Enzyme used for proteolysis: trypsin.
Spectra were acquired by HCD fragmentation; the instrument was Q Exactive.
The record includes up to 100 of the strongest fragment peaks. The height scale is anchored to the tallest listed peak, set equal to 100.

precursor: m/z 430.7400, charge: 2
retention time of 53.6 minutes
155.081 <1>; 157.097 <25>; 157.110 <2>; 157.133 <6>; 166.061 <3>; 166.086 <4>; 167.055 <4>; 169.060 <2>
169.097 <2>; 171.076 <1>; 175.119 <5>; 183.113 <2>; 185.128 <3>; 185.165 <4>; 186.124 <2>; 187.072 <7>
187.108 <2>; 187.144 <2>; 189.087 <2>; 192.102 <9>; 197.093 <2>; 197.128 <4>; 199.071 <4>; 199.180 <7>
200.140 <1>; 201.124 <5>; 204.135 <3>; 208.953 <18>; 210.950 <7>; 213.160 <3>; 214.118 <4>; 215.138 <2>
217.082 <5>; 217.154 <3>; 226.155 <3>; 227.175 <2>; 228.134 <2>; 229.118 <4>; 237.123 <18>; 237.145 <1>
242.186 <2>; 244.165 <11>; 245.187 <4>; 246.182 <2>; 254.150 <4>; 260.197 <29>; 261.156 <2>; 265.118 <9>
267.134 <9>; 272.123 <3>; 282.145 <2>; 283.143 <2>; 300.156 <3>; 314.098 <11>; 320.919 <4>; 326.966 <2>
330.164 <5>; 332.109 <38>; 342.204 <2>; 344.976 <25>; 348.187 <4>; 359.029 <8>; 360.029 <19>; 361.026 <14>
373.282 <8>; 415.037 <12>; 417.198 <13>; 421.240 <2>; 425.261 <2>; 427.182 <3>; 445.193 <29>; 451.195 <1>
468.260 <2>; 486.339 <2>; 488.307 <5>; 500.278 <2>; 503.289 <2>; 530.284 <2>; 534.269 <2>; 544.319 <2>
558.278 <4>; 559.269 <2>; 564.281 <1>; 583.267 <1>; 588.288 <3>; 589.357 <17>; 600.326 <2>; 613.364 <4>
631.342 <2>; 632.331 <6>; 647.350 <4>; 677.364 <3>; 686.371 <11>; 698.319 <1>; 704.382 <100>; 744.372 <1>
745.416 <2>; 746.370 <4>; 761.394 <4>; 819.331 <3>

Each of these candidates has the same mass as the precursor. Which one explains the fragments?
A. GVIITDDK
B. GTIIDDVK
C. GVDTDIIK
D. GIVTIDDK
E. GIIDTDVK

Choice C, GVDTDIIK. Counting the matched b and y ions gives 2 for A, 2 for B, 7 for C, 0 for D and 2 for E.

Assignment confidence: confident, 99%
Peak assignments: {"b2": 157.097, "y2-H2O": 242.186, "y2": 260.197, "b3": 272.123, "DTD-H2O internal": 314.098, "TDI internal": 330.164, "DTD internal": 332.109, "DII internal": 342.204, "y3": 373.282, "DTDI internal": 445.193, "y4": 488.307, "b6-H2O": 583.267, "y5": 589.357, "y6-H2O": 686.371, "y6": 704.382}